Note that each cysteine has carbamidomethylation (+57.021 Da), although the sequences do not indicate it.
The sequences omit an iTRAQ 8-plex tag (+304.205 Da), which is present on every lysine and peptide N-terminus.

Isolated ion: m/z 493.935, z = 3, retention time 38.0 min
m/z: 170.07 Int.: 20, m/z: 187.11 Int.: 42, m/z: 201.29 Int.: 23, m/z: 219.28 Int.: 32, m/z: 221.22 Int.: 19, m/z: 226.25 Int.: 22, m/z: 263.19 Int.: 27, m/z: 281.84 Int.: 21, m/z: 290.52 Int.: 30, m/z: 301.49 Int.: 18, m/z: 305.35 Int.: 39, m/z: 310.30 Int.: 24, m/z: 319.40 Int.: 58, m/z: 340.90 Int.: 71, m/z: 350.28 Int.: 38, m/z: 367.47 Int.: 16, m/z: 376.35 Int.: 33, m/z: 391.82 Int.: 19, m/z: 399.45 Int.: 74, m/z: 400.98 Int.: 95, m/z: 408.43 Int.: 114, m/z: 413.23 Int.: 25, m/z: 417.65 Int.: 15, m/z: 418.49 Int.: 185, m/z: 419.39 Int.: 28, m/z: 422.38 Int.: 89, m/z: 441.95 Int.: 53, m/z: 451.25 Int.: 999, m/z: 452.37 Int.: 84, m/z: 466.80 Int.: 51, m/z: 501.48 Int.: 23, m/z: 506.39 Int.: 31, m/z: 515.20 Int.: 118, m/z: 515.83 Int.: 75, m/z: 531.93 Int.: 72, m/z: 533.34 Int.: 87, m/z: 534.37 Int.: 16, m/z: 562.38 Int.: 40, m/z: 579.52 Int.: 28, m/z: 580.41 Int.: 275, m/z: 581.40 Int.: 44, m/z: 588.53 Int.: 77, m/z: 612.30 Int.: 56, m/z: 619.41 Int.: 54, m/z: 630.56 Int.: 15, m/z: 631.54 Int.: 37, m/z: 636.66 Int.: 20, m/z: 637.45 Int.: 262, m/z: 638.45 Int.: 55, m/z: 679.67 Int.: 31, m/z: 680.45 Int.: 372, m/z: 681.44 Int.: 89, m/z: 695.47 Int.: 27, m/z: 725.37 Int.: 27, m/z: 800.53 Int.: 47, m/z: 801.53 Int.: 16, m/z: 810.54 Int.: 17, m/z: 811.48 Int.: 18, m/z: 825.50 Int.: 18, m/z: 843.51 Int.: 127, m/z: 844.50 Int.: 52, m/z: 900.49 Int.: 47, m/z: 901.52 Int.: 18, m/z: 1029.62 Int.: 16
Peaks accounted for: 226.25 -> y1 2+; 580.41 -> y2; 637.45 -> y3; 319.40 -> y3 2+; 800.53 -> y4; 400.98 -> y4 2+; 531.93 -> y6 2+; 418.49 -> b1; 533.34 -> b2; 680.45 -> b3; 843.51 -> b4; 422.38 -> b4 2+; 900.49 -> b5; 1029.62 -> b6; 515.20 -> b6 2+; 562.38 -> y2-H2O; 619.41 -> y3-H2O; 413.23 -> b4-H2O 2+; 506.39 -> b6-H2O 2+; 419.39 -> b1 isotope; 534.37 -> b2 isotope; 581.40 -> y2 isotope; 638.45 -> y3 isotope; 681.44 -> b3 isotope; 801.53 -> y4 isotope; 844.50 -> b4 isotope; 901.52 -> b5 isotope
Match: LDM[+15.9949]YGEK
Confidence: almost certain
Modified residues: oxidation on M3; Backbone bonds with an ion: 6 of 6; Precursor neutral mass: 1478.783 Da; Order not fixed by the main ion series: none

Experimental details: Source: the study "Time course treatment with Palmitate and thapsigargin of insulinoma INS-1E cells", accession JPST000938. Sample: Rattus rattus. Conditions of this sample: material: INS-1E insulinoma cells; strain: INS-1E. Enzyme: trypsin. MS2 spectra: CID, acquired on LTQ Orbitrap Velos. The fragment scans are low resolution (about ±0.5 m/z).